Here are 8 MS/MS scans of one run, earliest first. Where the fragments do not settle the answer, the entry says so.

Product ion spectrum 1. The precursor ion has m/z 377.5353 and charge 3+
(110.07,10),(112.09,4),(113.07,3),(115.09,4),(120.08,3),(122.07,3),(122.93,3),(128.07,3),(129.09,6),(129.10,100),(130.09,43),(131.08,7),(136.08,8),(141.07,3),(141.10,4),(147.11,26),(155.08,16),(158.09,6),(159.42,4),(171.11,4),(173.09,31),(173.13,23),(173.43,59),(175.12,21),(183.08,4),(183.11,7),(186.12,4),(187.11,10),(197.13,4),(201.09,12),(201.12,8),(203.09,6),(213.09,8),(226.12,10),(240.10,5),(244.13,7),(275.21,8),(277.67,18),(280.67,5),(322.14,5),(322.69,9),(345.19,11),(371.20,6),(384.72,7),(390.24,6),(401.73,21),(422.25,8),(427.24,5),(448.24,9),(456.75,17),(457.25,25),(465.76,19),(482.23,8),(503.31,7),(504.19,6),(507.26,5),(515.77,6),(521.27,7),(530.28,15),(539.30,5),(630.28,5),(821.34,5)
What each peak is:
- y1, 175.12
- y4++, 280.67
- y5++, 345.19
- y6++, 401.73
- y7++, 465.76
- y8++, 530.28
- b2, 201.09
- y1-NH3, 158.09
- y7-H2O++, 456.75
- y7-NH3++, 457.25
- y8-H2O++, 521.27
- b2-H2O, 183.08
- a2, 173.09
- imm(R-NH3), 112.09
Top hit: AEQLEQTRR - high, 95%
Backbone bonds with an ion: 6 of 8 | Observed mass: 1129.584 Da

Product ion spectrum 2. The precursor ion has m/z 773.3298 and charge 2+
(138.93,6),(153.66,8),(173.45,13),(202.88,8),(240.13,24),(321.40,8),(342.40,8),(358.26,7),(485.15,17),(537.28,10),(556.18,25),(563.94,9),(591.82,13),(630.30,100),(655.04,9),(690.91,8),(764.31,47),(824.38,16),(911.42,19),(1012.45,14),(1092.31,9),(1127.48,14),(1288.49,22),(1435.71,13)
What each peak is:
- y4, 537.28
- y7, 824.38
- y8, 911.42
- y9, 1012.45
- y10, 1127.48
- y11, 1288.49
- b2-H2O, 240.13
- prec-H2O++, 764.31
Top hit: EKC[+58.0055]DTSSAEFQSR - high, 90%
Observed mass: 1544.645 Da

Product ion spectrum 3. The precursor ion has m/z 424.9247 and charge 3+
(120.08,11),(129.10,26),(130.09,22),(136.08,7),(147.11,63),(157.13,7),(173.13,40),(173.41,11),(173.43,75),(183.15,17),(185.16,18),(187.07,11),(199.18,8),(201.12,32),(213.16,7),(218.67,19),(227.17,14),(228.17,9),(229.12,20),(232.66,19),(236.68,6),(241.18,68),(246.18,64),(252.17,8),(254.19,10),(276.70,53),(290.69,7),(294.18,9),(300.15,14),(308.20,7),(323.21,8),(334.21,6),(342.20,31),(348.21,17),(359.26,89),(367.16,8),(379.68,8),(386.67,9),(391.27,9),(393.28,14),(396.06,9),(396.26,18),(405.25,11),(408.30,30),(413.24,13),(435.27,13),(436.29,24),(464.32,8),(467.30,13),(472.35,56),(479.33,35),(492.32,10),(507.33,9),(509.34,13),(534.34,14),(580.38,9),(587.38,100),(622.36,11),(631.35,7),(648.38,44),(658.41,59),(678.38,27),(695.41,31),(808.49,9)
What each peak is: nothing assigned
Top hit: no reliable match
Observed mass: 1271.752 Da

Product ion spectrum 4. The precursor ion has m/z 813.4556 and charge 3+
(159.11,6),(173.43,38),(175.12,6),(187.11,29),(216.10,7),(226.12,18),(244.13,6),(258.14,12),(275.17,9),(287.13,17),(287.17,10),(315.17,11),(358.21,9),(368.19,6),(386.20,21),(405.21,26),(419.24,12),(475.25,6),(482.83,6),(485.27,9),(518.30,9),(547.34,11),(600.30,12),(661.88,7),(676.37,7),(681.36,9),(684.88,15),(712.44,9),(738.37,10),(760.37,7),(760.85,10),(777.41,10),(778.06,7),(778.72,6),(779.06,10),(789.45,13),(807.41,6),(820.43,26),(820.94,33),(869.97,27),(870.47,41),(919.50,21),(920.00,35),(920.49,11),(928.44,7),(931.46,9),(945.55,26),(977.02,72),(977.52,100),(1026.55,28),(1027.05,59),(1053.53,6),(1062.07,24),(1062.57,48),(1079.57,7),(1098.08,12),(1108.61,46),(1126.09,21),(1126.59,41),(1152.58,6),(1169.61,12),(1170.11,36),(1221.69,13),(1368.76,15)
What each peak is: nothing assigned
Top hit: unidentified
Observed mass: 2437.345 Da
Part of the spectrum fits: VSGAAVDVVSTEPIREDNPLLGAK (3+), giving b2 187.11, b3 244.13, y3 275.17, b4 315.17, b5 386.20, b6 485.27, b7 600.30, y7 712.44

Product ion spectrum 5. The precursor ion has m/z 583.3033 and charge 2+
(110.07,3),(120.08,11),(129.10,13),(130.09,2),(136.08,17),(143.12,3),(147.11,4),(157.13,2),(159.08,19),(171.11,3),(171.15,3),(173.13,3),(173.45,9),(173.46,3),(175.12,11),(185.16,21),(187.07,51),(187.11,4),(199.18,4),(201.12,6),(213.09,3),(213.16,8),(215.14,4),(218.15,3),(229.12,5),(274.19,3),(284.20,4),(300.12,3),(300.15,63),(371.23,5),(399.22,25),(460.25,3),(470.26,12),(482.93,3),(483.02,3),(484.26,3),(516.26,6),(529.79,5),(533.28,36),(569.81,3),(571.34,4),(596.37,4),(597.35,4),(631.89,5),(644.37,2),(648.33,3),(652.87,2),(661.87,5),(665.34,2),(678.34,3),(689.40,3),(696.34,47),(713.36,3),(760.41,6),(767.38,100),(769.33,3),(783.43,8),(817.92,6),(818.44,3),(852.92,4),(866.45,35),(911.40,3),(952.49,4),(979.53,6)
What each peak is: nothing assigned
Top hit: unknown
Observed mass: 1164.592 Da

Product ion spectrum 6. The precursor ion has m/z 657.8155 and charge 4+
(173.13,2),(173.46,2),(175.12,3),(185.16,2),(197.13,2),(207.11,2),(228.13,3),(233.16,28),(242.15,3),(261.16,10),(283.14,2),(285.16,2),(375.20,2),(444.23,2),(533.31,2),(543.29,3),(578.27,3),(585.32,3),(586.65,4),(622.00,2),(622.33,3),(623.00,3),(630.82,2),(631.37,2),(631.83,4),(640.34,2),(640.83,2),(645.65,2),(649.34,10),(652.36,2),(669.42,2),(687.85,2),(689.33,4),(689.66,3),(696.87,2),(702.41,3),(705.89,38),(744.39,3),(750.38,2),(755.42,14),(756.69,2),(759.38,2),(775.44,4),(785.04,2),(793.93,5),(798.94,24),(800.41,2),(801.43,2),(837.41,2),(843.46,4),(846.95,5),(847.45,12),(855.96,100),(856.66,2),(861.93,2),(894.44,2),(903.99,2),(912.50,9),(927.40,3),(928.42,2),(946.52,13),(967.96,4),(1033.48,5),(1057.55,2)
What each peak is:
- y1, 175.12
- y4, 533.31
- y15++, 894.44
- y16++, 967.96
- y16+++, 645.65
- y17++, 1033.48
- y17+++, 689.33
- b21+++, 785.04
- y11-NH3++, 687.85
Top hit: AGFSSIMFDGSHYPIEENIEKTR - low, 45%
Observed mass: 2627.233 Da

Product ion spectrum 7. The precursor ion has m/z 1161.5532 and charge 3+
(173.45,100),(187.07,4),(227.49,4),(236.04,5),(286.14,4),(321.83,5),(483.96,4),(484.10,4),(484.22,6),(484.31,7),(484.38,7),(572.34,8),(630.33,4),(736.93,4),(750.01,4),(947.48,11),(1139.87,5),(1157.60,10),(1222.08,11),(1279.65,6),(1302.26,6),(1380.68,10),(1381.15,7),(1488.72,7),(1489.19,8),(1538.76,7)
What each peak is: nothing assigned
Top hit: unassigned
Observed mass: 3481.638 Da

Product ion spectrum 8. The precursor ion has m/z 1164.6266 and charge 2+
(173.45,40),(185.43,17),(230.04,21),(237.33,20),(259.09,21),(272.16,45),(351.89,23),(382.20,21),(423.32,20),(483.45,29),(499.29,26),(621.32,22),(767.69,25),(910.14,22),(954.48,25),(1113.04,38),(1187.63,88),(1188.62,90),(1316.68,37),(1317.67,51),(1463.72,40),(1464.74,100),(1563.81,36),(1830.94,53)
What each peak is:
- y11, 1187.63
- y12, 1316.68
- y13, 1463.72
- b3, 272.16
- b5, 499.29
- y11 M+1, 1188.62
- y12 M+1, 1317.67
Top hit: TGLINPVAVFEPVELEGTTVSR - low, 60%
Observed mass: 2327.239 Da

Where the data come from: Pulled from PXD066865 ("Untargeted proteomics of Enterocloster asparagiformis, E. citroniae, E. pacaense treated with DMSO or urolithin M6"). Study of urolithin metabolism by gut Enterocloster species. Cultures of E. asparagiformis, E. citroniae and E. pacaense were treated with urolithin M6 or DMSO vehicle, and untargeted proteomics was used to find proteins induced by the urolithin, leading to a 10-hydroxy urolithin dehydroxylase operon (uxd). Experimental condition: material: cell lysate; treatment: vehicle (DMSO); time: 4 h. Proteins were subjected to digestion with trypsin. Instrument | Orbitrap Fusion.